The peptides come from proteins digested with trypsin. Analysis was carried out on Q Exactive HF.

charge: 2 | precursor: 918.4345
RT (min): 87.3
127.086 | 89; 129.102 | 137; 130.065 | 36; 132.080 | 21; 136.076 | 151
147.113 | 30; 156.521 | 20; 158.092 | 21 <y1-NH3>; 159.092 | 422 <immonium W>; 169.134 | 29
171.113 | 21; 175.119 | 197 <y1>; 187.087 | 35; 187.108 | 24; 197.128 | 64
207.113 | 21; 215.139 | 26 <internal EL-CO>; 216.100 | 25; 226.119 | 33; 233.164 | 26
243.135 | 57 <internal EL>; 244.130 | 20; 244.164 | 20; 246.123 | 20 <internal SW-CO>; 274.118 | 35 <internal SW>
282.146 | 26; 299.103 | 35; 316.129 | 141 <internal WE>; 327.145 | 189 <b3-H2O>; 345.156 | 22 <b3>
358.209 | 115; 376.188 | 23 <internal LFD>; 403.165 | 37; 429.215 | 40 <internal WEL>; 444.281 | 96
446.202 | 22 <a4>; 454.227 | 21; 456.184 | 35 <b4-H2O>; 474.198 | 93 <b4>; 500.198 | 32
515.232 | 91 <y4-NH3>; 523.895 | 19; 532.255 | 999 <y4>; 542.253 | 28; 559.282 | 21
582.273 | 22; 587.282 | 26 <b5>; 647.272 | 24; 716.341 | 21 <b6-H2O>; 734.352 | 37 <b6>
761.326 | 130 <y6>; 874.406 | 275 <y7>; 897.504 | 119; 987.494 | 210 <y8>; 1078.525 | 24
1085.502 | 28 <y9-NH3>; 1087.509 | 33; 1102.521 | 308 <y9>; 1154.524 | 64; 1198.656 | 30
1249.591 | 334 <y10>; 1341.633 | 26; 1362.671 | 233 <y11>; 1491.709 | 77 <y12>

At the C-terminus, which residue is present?
It is arginine (R).

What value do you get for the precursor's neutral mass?
(m/z − 1.00728) × 2 = 1834.854 Da.

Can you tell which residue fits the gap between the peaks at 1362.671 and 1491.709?
Here the gap is 129.038, a match for glutamate (E) with its residue mass of 129.043.

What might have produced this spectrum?
ASWELFDILNDPMER, confident

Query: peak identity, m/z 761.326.
The m/z 761.326 peak is y6, meaning the last 6 residues (NDPMER), charge 1+.

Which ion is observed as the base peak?
Ion: y4. m/z: 532.255. Corresponds to the last 4 residues (PMER), charge 1+.

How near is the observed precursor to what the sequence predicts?
By calculation the m/z is 918.4353, which means an error of -0.8 ppm.